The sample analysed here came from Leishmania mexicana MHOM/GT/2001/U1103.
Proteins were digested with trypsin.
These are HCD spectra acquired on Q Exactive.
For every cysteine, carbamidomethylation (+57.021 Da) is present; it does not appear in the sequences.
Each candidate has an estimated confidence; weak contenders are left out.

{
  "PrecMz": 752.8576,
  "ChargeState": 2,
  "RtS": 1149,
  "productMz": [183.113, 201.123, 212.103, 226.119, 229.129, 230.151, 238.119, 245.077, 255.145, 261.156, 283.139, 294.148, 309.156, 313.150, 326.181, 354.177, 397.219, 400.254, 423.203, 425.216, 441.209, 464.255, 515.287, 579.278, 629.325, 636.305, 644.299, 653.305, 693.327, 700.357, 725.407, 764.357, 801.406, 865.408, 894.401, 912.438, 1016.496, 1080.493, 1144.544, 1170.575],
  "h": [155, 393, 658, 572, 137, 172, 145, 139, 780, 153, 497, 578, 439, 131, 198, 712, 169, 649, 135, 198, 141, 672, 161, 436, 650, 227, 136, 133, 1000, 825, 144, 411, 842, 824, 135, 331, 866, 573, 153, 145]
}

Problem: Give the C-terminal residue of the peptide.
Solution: The residue is lysine (K).

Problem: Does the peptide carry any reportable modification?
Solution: Yes, list deamidation on N13 and oxidation on M16.

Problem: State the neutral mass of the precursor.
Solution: A neutral mass of 1503.701 Da follows from (m/z − 1.00728) × 2.

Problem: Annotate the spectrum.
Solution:
294.148 → y(2) +M(ox)K
464.255 → y(4) +GL
579.278 → y(5) +N(deam)
636.305 → y(6) +G
693.327 → y(7) +G
764.357 → y(8) +A
865.408 → y(9) +T
1080.493 → y(11) +SQ
653.305 → y(14)^2+ +PGA
354.177 → b(5)
425.216 → b(6) +A
230.151 → y(2)-CH4SO
400.254 → y(4)-CH4SO
629.325 → y(7)-CH4SO
700.357 → y(8)-CH4SO
801.406 → y(9)-CH4SO
1016.496 → y(11)-CH4SO
644.299 → y(14)-H2O^2+
326.181 → a(5)
397.219 → a(6)
212.103 → internal GPG
226.119 → internal AGP
283.139 → internal AGPG
313.150 → internal PGAS
441.209 → internal PGASQ

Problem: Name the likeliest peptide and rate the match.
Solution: AAGPGASQTAGGN(deam)GLM(ox)K
Confidence in the match: confident

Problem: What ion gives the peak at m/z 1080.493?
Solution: m/z 1080.493 is due to y(11), that is, the last 11 residues (SQTAGGNGLMK), charge 1+.